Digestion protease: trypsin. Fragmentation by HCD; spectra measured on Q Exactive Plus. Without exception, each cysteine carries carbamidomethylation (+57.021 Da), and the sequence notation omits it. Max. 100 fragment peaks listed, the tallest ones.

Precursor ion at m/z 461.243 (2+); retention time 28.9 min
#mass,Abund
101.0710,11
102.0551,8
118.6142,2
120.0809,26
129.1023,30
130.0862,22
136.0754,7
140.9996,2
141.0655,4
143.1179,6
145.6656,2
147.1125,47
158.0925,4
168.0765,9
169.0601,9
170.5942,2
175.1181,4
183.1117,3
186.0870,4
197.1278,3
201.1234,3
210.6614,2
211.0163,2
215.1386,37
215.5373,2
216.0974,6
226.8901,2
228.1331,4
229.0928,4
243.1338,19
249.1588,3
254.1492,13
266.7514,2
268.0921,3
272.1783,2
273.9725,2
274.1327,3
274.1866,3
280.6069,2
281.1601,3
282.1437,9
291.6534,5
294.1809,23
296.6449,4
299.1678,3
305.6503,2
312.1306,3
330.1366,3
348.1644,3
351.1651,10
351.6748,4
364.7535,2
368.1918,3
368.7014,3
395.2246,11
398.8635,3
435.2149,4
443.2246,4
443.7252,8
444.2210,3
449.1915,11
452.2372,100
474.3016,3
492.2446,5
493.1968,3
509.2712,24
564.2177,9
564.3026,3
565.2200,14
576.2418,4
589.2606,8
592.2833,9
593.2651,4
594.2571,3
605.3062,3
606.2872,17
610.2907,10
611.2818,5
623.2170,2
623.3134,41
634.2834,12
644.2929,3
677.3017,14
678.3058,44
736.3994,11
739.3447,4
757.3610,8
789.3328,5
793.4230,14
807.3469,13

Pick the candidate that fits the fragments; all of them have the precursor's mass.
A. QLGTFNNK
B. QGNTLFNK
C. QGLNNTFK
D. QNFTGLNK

(C)

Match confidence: 99%
Identified fragments: 101.0710 a1, 120.0809 imm. F, 129.1023 y1-H2O, 130.0862 y1-NH3, 147.1125 y1, 158.0925 a2, 168.0765 b2-H2O, 169.0601 b2-NH3, 186.0870 b2, 216.0974 NT internal, 228.1331 LN internal, 229.0928 NN internal, 281.1601 b3-H2O, 282.1437 b3-NH3, 294.1809 y2, 299.1678 b3, 368.7014 y6++, 395.2246 y3, 443.2246 LNNT internal, 452.2372 prec-H2O++, 492.2446 y4-NH3, 509.2712 y4, 605.3062 y5-H2O, 606.2872 y5-NH3, 610.2907 b6-H2O, 611.2818 b6-NH3, 623.3134 y5, 736.3994 y6, 757.3610 b7-H2O, 793.4230 y7